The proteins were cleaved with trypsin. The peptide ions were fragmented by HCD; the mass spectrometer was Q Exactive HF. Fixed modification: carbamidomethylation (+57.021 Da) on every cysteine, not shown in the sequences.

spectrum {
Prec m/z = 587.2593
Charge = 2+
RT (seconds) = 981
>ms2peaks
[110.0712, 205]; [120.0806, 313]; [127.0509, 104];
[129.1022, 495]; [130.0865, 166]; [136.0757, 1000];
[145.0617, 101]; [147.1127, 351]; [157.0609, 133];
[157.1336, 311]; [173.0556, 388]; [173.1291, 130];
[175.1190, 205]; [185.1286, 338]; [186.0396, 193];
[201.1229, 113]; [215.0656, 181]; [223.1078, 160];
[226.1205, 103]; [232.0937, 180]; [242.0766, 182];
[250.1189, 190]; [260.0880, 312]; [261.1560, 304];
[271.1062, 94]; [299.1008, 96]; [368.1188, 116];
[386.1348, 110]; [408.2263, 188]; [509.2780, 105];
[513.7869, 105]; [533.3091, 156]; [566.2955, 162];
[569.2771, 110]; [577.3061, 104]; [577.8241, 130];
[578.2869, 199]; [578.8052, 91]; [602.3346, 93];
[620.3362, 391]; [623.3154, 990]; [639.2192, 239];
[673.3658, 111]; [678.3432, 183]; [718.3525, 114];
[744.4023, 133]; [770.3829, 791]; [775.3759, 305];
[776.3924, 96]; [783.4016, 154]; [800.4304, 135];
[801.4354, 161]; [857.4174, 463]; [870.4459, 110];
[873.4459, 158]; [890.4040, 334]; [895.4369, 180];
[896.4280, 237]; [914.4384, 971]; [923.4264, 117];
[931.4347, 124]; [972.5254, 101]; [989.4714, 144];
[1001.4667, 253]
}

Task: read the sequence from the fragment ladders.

Precursor m/z 587.2593, charge 2+, neutral mass 1172.504 Da.

y series (read from the C-terminus; start 19.018, water plus a proton):
y1 147.1127: +128.0949 = K
y2 261.1560: +114.0433 = N
y3 408.2263: +147.0703 = F
y4 509.2780: +101.0517 = T
y5 566.2955: +57.0175 = G
y6 623.3154: +57.0199 = G
y7 770.3829: +147.0675 = F
y8 857.4174: +87.0345 = S
y9 914.4384: +57.0210 = G
y10 1001.4667: +87.0283 = S
Last y -> MH+ (whole peptide): 172.04 = a gap, perhaps D + G

b series | from N-terminus | start H+ (1.007):
b2 173.0556: +172.0483 = a gap, perhaps D + G
b3 260.0880: +87.0324 = S

Reading, N- to C-terminus: [gap 172.0483]SGSFGGTFNK (unresolved stretches are given as masses).

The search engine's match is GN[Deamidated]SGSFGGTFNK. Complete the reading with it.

GN[Deamidated] weighs 172.048, for the gap of 172.0483.
Whole peptide: calculated 1172.510 Da, measured 1172.504.

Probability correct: 0.95
Peaks accounted for: F immonium (120.08), y1-H2O (129.10), y1-NH3 (130.09), a2 (145.06), y1 (147.11), b2 (173.06), a3 (232.09), b3-H2O (242.08), b3 (260.09), y2 (261.16), b4-H2O (299.10), b5-H2O (386.13), y3 (408.23), y4 (509.28), y5 (566.30), y6 (623.32), y7 (770.38), y8 (857.42), y9-H2O (896.43), y9 (914.44), y10 (1001.47)